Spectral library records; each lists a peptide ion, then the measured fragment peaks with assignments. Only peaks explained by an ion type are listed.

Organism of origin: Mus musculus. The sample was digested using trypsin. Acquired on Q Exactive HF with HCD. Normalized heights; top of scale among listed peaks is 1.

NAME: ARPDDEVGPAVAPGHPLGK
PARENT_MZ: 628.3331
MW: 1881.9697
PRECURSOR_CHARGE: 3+
"mass/charge","relative abundance","assignment"
"705.402","1.00","y7"
"840.379","0.74","b8"
"1008.473","0.64","b10"
"414.270","0.59","y4"
"776.428","0.44","y8"
"684.291","0.43","b6"
"353.204","0.39","y7++"
"129.102","0.34","y1-H2O"
"783.361","0.34","b7"
"469.219","0.30","b9++"
"504.738","0.23","b10++"
"875.502","0.22","y9"
"555.250","0.21","b5"
"169.096","0.18","int. PA"
"155.082","0.16","int. GP"
"226.117","0.16","int. GPA"
"141.103","0.16","int. PA-CO"
"420.693","0.13","b8++"
"268.164","0.12","int. PAV"
"292.137","0.12","int. PGH"
"242.148","0.12","int. AVA"
"551.327","0.11","y5"
"127.086","0.11","int. GP-CO"
"130.085","0.09","y1-NH3"
Probability correct: 99%